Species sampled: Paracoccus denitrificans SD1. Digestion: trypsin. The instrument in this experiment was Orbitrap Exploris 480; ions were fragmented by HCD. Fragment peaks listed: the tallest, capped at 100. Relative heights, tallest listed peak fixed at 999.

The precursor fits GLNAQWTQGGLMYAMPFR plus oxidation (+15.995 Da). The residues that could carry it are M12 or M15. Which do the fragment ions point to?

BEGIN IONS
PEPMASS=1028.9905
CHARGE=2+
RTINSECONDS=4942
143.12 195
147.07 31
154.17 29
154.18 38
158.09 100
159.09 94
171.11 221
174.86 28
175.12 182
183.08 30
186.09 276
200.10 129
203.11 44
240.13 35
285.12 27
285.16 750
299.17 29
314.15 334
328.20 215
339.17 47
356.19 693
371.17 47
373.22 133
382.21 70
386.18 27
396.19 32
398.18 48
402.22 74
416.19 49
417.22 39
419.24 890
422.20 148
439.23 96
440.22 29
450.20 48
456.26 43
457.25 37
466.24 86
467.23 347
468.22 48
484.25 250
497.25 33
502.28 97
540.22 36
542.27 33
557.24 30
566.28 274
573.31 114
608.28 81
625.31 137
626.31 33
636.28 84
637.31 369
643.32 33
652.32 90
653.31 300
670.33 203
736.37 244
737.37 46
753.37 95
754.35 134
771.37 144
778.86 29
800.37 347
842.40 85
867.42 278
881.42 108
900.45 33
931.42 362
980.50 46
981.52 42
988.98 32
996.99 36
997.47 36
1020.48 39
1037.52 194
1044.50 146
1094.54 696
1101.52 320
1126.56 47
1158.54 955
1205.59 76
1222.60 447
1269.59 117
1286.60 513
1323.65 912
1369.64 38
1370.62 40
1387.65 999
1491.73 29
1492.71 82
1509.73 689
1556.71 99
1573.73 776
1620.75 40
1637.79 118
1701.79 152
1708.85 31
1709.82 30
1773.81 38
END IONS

It sits on M15: GLNAQWTQGGLMYAM(ox)PFR. Putting the modification on M15 matches y4+ at 566.28, y5+ at 637.31 and y6+ at 800.37; putting it on M12 does not.

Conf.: confident
Assigned peaks:
* 1387.65 = y12+
* 1158.54 = y10+
* 1323.65 = y12-CH4SO+
* 419.24 = y3+
* 1573.73 = y13+
* 285.16 = b3+
* 1094.54 = y10-CH4SO+
* 356.19 = b4+
* 1509.73 = y13-CH4SO+
* 1286.60 = y11+
* 1222.60 = y11-CH4SO+
* 637.31 = y5+
* 931.42 = y7+
* 800.37 = y6+
* 467.23 = b5-NH3+
* 314.15 = int. NAQ
* 1101.52 = y9+
* 653.31 = b6-NH3+
* 867.42 = y7-CH4SO+
* 186.09 = int. NA
* 566.28 = y4+
* 484.25 = b5+
* 736.37 = y6-CH4SO+
* 171.11 = b2+
* 328.20 = a4+
* 670.33 = b6+
* 143.12 = a2+
* 1037.52 = y9-CH4SO+
* 175.12 = y1+
* 1701.79 = y14+
* 1044.50 = y8+
* 771.37 = b7+
* 754.35 = b7-NH3+
* 200.10 = int. AQ
* 1637.79 = y14-CH4SO+
* 573.31 = y5-CH4SO+
* 881.42 = b8-H2O+
* 158.09 = y1-NH3+
* 1556.71 = y13-NH3+
* 502.28 = y4-CH4SO+
* 753.37 = b7-H2O+
* 159.09 = W immonium
* 652.32 = b6-H2O+
* 466.24 = b5-H2O+
* 402.22 = y3-NH3+
* 416.19 = int. QWT
* 398.18 = int. QWT-H2O
* 339.17 = b4-NH3+
* 1126.56 = b11+
* 980.50 = y8-CH4SO+
* 456.26 = a5+
* 1370.62 = y12-NH3+
* 1020.48 = precursor-NH3++
* 1369.64 = y12-H2O+
* 996.99 = precursor-CH4SO++
* 778.86 = y13-NH3++
* 299.17 = int. LNA
* 386.18 = int. AQW